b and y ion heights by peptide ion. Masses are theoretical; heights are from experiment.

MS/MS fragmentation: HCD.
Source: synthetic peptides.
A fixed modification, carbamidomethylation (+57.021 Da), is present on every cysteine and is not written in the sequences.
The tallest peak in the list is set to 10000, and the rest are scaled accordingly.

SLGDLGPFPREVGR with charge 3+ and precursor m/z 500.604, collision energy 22
> 201.123 1300 <b2>
> 258.145 100 <b3>
> 373.172 200 <b4>
> 479.267 400 <y8^2>
> 486.256 100 <b5>
> 507.778 1500 <y9^2>
> 564.320 1100 <y10^2>
> 621.833 500 <y11^2>
> 650.344 10000 <y12^2>

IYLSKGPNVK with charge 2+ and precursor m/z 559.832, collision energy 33
> 147.113 2900 <y1>
> 246.181 800 <y2>
> 277.155 7798 <b2>
> 321.700 600 <y6^2>
> 360.224 200 <y3>
> 365.216 1200 <y7^2>
> 390.239 600 <b3>
> 421.758 2900 <y8^2>
> 457.277 2800 <y4>
> 477.271 200 <b4>
> 503.290 4099 <y9^2>
> 514.298 8101 <y5>
> 642.393 3501 <y6>
> 662.387 200 <b6>
> 729.425 10000 <y7>
> 842.509 9502 <y8>
> 873.483 500 <b8>
> 1005.573 2500 <y9>

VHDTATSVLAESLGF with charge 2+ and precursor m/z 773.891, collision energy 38
> 166.086 5298 <y1>
> 223.108 5000 <y2>
> 237.135 3301 <b2>
> 336.192 700 <y3>
> 352.162 2300 <b3>
> 406.201 2400 <b8^2>
> 453.209 1000 <b4>
> 462.743 2300 <b9^2>
> 498.261 700 <b10^2>
> 524.246 2300 <b5>
> 625.294 2100 <b6>
> 712.326 4099 <b7>
> 811.394 10000 <b8>
> 924.479 5898 <b9>
> 995.516 2600 <b10>
> 1124.558 700 <b11>
> 1211.590 600 <b12>

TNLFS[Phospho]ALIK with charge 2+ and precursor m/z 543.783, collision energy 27
> 147.113 2200 <y1>
> 216.098 10000 <b2>
> 260.197 1700 <y2>
> 329.182 1899 <b3>
> 373.281 500 <y3>
> 436.238 700 <y7^2>
> 444.318 600 <y4>
> 476.250 300 <b4>
> 493.260 300 <y8^2>
> 611.316 2800 <y5>
> 758.385 2900 <y6>
> 871.469 5601 <y7>
> 940.454 500 <b8>

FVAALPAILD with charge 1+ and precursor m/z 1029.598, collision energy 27
> 247.144 200 <b2>
> 318.181 700 <b3>
> 360.213 300 <y3>
> 389.218 2600 <b4>
> 502.302 2800 <b5>
> 528.303 10000 <y5>
> 599.355 600 <b6>
> 641.387 1000 <y6>
> 670.392 2300 <b7>
> 712.424 400 <y7>
> 783.476 2200 <b8>
> 896.560 500 <b9>

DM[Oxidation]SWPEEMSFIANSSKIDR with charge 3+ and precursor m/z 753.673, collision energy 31
> 175.119 1300 <y1>
> 263.070 4700 <b2>
> 290.146 200 <y2>
> 350.102 3201 <b3>
> 403.230 200 <y3>
> 575.814 100 <y10^2>
> 618.357 500 <y5>
> 619.330 600 <y11^2>
> 684.851 400 <y12^2>
> 705.389 700 <y6>
> 749.372 700 <y13^2>
> 813.893 800 <y14^2>
> 819.432 1400 <y7>
> 862.420 10000 <y15^2>
> 890.469 3799 <y8>
> 955.459 900 <y16^2>
> 998.975 600 <y17^2>
> 1003.553 1899 <y9>
> 1150.621 1200 <y10>
> 1237.654 1300 <y11>
> 1368.694 500 <y12>

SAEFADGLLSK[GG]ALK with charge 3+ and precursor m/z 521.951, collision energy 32
> 147.113 1700 <y1>
> 159.076 5298 <b2>
> 260.197 900 <y2>
> 288.119 1700 <b3>
> 330.706 300 <y5^2>
> 331.234 1600 <y3>
> 387.248 1000 <y6^2>
> 435.187 300 <b4>
> 443.790 200 <y7^2>
> 472.300 300 <y8^2>
> 506.225 200 <b5>
> 529.814 500 <y9^2>
> 565.332 600 <y10^2>
> 573.372 1801 <y4>
> 621.251 100 <b6>
> 638.867 700 <y11^2>
> 660.404 10000 <y5>
> 678.273 1000 <b7>
> 703.388 200 <y12^2>
> 773.488 7700 <y6>
> 791.357 500 <b8>
> 886.572 900 <y7>
> 943.594 2100 <y8>
> 1058.620 2300 <y9>
> 1129.658 1600 <y10>
> 1276.726 100 <y11>

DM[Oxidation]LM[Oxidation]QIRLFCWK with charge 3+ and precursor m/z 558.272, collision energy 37
> 147.113 8887 <y1>
> 263.070 10000 <b2>
> 333.192 7617 <y2>
> 376.154 1746 <b3>
> 455.242 1746 <y6^2>
> 460.720 635 <b7^2>
> 493.223 4285 <y3>
> 511.784 2539 <y7^2>
> 517.262 476 <b8^2>
> 575.813 6982 <y8^2>
> 640.291 2539 <y4>
> 649.331 8096 <y9^2>
> 705.873 5874 <y10^2>
> 753.375 2698 <y5>
> 909.476 793 <y6>
> 1022.560 1746 <y7>
> 1150.619 2380 <y8>

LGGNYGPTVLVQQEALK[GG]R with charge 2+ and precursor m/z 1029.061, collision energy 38
> 171.113 1500 <b2>
> 175.119 2600 <y1>
> 228.134 900 <b3>
> 342.177 1600 <b4>
> 417.257 1300 <y2>
> 505.241 800 <b5>
> 530.341 1100 <y3>
> 562.262 300 <b6>
> 601.378 2800 <y4>
> 730.421 1801 <y5>
> 858.479 2600 <y6>
> 986.538 5698 <y7>
> 1085.606 7002 <y8>
> 1198.690 10000 <y9>
> 1297.759 2500 <y10>
> 1398.806 1300 <y11>
> 1495.859 5200 <y12>
> 1552.881 5200 <y13>
> 1715.944 600 <y14>

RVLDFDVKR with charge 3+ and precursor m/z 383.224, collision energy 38
> 175.119 5488 <y1>
> 201.645 1219 <y3^2>
> 256.177 2805 <b2>
> 259.158 244 <y4^2>
> 303.214 5977 <y2>
> 369.261 2561 <b3>
> 402.282 4146 <y3>
> 484.288 10000 <b4>
> 517.309 3660 <y4>
> 631.356 610 <b5>
> 664.378 488 <y5>
> 746.383 1342 <b6>
> 779.405 366 <y6>

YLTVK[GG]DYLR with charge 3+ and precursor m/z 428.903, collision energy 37
> 175.119 5498 <y1>
> 277.155 2200 <b2>
> 288.203 2500 <y2>
> 378.202 600 <b3>
> 404.719 400 <y5^2>
> 451.266 7998 <y3>
> 454.253 500 <y6^2>
> 566.293 10000 <y4>
> 808.431 6099 <y5>
> 907.500 1500 <y6>
> 1008.547 500 <y7>

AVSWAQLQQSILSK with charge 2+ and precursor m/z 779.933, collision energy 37
> 147.113 3101 <y1>
> 171.113 9199 <b2>
> 234.145 10000 <y2>
> 258.145 3701 <b3>
> 347.229 7798 <y3>
> 444.224 900 <b4>
> 460.313 3201 <y4>
> 515.261 1100 <b5>
> 547.345 6201 <y5>
> 643.320 400 <b6>
> 675.404 4500 <y6>
> 756.404 400 <b7>
> 803.462 4099 <y7>
> 916.546 5098 <y8>
> 1044.605 2800 <y9>
> 1115.642 5000 <y10>
> 1301.721 500 <y11>
> 1388.753 700 <y12>